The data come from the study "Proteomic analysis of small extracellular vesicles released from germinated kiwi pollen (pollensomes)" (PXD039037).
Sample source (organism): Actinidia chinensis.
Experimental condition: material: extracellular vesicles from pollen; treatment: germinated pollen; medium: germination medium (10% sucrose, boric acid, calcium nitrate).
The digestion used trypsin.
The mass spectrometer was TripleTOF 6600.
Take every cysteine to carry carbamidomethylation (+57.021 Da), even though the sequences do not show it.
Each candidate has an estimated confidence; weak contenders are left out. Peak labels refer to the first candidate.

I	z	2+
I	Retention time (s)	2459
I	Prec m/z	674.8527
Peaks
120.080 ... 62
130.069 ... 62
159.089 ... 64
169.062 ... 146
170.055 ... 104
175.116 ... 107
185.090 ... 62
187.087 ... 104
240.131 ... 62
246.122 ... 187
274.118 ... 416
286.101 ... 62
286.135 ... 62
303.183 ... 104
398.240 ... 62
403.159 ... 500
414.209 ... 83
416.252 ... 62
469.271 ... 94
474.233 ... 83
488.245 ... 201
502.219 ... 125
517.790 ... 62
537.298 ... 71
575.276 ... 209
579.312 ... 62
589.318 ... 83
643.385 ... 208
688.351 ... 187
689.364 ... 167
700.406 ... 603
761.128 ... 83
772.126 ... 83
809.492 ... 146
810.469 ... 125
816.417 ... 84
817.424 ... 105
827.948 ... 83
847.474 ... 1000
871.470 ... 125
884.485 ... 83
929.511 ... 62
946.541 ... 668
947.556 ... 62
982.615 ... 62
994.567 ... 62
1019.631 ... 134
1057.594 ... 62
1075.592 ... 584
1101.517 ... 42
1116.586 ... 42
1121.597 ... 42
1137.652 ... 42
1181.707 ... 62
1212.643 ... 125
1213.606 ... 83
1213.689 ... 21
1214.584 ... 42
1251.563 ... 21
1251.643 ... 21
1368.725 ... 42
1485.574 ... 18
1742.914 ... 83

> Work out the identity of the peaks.
175.116: y1 | 643.385: y5 | 700.406: y6 | 847.474: y7 | 946.541: y8 | 1075.592: y9 | 274.118: b2 | 403.159: b3 | 929.511: y8-NH3 | 246.122: a2 | 398.240: int. GNLL | 469.271: int. NLLQ | 120.080: imm(F) | 159.089: imm(W)

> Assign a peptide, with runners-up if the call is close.
SWEVFGNLLQR
Match probability: 99%

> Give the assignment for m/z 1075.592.
It is y9 at m/z 1075.592: the last 9 residues (EVFGNLLQR), charge 1+.